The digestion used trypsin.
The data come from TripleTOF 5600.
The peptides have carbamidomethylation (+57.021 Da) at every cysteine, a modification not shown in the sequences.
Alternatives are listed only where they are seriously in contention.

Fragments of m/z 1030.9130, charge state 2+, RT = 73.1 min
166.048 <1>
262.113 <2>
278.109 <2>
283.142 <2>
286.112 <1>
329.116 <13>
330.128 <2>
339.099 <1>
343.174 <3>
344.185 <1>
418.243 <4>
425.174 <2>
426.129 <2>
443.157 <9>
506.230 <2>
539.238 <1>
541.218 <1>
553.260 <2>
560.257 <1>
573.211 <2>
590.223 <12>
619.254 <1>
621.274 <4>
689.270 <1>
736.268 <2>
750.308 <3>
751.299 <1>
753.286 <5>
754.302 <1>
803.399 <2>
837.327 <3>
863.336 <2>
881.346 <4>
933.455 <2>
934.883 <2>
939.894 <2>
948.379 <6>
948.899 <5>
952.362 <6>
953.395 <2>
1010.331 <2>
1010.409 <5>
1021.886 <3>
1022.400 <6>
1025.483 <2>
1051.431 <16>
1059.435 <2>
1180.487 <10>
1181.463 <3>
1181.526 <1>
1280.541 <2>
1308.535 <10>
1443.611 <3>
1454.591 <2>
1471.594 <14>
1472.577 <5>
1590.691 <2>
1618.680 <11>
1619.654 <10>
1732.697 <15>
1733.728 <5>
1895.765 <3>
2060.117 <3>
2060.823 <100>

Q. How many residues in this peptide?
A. A total of 16 residues.

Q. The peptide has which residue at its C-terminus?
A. Methionine, written M.

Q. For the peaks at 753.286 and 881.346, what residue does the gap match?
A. That is a gap of 128.060, so it matches glutamine (Q) (residue mass 128.059).

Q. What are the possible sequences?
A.
1. RADYDESDVEQYFNYM(ox) | 0.99

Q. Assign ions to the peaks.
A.
mz,ion
329.116,y2
343.174,b3
426.129,y3-NH3
443.157,y3
506.230,b4
573.211,y4-NH3
590.223,y4
621.274,b5
736.268,y5-NH3
750.308,b6
753.286,y5
837.327,b7
881.346,y6
939.894,b15-NH3++
948.379,b15++
952.362,b8
1010.409,y7
1022.400,precursor-NH3++
1051.431,b9
1180.487,b10
1280.541,a11
1308.535,b11
1454.591,b12-NH3
1471.594,b12
1618.680,b13
1732.697,b14
1895.765,b15
2060.823,precursor